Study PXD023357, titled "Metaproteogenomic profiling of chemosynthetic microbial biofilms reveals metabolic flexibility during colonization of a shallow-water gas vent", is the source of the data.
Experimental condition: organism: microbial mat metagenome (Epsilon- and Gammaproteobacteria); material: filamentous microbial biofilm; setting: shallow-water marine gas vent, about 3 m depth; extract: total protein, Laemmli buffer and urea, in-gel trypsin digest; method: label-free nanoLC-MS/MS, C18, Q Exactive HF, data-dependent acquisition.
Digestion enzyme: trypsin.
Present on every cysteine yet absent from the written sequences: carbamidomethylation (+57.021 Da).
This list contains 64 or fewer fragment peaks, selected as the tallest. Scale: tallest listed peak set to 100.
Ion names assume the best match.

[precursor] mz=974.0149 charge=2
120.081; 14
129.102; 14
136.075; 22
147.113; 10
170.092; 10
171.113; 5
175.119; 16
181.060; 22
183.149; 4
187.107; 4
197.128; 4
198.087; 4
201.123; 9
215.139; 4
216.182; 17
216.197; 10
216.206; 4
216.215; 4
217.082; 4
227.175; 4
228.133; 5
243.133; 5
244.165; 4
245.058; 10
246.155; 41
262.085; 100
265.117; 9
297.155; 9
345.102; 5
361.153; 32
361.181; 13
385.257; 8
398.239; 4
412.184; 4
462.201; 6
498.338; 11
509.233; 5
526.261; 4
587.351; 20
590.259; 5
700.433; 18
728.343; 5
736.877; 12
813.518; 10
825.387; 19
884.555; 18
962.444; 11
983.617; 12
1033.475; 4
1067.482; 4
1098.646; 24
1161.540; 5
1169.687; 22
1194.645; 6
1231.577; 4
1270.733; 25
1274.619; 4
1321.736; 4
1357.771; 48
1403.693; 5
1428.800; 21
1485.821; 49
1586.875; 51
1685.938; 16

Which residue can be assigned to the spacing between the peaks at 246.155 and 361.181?
The peaks are 115.026 apart, matching aspartate (D) with residue mass 115.027.

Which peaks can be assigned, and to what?
175.119: y1 +R
246.155: y2 +A
361.181: y3 +D
587.351: y5 +LI
700.433: y6 +I
813.518: y7 +I
884.555: y8 +A
983.617: y9 +V
1098.646: y10 +D
1169.687: y11 +A
1270.733: y12 +T
1357.771: y13 +S
1428.800: y14 +A
1485.821: y15 +G
1685.938: y17 +VT
262.085: b2 +NM(ox)
361.153: b3 +V
462.201: b4 +T
590.259: b6 +GA
198.087: b2-CH4SO
245.058: b2-NH3
297.155: b3-CH4SO
526.261: b6-CH4SO
171.113: int(VA)
201.123: int(VT)
227.175: int(II)

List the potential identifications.
NM(ox)VTGASTADVAIILIDAR
Estimated confidence: confident, 99%

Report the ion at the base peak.
The m/z 262.085 peak is b2, meaning the first 2 residues (NM), charge 1+.